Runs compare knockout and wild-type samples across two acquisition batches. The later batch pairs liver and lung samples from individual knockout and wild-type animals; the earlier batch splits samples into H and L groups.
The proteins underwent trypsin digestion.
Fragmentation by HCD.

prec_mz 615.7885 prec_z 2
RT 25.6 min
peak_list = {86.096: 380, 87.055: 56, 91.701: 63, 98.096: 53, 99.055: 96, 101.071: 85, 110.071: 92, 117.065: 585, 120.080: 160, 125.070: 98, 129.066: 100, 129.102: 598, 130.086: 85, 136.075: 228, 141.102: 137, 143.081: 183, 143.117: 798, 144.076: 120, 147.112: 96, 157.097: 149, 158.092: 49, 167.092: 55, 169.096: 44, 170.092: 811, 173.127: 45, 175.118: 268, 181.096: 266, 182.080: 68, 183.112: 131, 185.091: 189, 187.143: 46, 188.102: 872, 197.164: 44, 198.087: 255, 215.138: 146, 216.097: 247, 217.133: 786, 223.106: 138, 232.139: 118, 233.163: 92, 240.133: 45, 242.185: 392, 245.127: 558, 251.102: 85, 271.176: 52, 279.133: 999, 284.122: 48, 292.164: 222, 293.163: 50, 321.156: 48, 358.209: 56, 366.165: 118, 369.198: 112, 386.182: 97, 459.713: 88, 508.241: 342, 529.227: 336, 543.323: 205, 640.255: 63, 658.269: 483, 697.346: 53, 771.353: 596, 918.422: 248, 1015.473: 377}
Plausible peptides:
1) [+57.0215]-SAPFIEC[+57.0215]HGR (0.70)
Observed mass: 1229.562 Da
Marked peaks:
m/z 86.096: L/I immonium
m/z 110.071: H immonium
m/z 117.065: a1
m/z 120.080: F immonium
m/z 158.092: y1-NH3
m/z 175.118: y1
m/z 188.102: a2
m/z 198.087: b2-H2O
m/z 216.097: b2
m/z 232.139: y2
m/z 358.209: int(PFI)
m/z 369.198: y3
m/z 386.182: y6++
m/z 459.713: y7++
m/z 508.241: y8++
m/z 529.227: y4
m/z 640.255: y5-H2O
m/z 658.269: y5
m/z 771.353: y6
m/z 918.422: y7
m/z 1015.473: y8